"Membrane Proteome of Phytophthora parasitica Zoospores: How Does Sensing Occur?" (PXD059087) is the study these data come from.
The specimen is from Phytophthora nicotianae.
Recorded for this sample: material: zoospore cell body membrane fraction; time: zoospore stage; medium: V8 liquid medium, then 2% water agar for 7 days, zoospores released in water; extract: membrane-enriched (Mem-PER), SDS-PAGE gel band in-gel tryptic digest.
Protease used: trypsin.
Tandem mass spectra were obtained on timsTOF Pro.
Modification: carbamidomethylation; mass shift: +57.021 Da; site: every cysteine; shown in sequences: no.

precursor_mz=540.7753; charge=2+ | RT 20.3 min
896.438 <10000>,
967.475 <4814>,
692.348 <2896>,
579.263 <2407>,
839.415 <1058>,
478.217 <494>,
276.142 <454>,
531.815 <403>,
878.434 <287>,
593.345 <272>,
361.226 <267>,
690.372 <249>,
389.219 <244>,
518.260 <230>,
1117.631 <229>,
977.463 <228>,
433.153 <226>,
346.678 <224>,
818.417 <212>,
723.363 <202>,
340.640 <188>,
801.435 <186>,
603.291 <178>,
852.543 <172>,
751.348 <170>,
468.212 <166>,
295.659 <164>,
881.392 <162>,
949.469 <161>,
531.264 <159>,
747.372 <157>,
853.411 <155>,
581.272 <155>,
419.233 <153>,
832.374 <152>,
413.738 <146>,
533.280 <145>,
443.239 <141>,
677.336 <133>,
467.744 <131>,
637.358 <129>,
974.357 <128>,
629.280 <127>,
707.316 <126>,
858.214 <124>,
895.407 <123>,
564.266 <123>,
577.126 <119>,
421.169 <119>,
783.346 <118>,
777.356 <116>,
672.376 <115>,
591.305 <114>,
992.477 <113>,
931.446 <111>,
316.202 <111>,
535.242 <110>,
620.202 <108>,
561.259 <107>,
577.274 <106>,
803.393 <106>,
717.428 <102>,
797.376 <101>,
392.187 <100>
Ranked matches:
1) LAGFITSDEK | 0.90
Mods: none
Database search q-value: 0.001
Protein match: Heat shock 70 kDa protein 14 (AM587_10012328, W2HGD2)
Organism: Phytophthora nicotianae
Precursor neutral mass: 1079.536 Da
What each peak is: 346.678 (y6²⁺), 361.226 (a4), 389.219 (b4), 419.233 (int(GFIT)), 478.217 (y4), 579.263 (y5), 672.376 (b7-H2O), 692.348 (y6), 839.415 (y7), 878.434 (y8-H2O), 896.438 (y8), 949.469 (y9-H2O), 967.475 (y9)